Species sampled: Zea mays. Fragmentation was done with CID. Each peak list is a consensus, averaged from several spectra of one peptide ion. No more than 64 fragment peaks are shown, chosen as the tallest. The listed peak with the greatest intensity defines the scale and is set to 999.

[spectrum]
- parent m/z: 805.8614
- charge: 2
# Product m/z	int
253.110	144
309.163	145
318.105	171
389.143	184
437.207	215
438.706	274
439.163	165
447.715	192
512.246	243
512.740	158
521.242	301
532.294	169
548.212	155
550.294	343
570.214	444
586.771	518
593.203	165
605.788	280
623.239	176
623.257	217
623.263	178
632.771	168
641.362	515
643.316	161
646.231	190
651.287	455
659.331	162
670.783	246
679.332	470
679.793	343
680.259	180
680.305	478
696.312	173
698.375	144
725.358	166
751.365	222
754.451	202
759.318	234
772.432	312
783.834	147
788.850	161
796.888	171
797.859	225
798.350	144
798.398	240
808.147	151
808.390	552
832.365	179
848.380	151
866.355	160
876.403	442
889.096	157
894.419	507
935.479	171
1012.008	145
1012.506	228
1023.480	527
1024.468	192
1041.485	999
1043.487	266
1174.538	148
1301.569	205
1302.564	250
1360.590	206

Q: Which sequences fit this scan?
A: HAVELEQSFMEGAY, probability 99%

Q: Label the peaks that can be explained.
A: y2+ = 253.11 | internal-MEG = 318.11 | internal-MEGA = 389.14 | b4+ = 437.21 | b8-H2O++ = 438.71 | b8++ = 447.72 | b9-H2O++ = 512.25 | b9-NH3++ = 512.74 | b9++ = 521.24 | b5+ = 550.29 | y5+ = 570.21 | b10++ = 586.77 | b11++ = 651.29 | b12-H2O++ = 670.78 | b6+ = 679.33 | b12++ = 679.79 | b12++ isotope = 680.31 | b8-H2O+ = 876.40 | b8+ = 894.42 | b9-H2O+ = 1023.48 | b9-NH3+ = 1024.47 | b9+ = 1041.49 | b11+ = 1301.57 | b11+ isotope = 1302.56

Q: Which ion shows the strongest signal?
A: The signal at m/z 1041.485 corresponds to b9+, namely the first 9 residues (HAVELEQSF), charge 1+.

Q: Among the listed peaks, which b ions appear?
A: b4, b5, b6, b8, b9, b10, b11 and b12.

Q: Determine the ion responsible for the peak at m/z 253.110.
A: The signal at m/z 253.110 corresponds to y2+, namely the last 2 residues (AY), charge 1+.

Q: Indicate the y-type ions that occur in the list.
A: y2 and y5.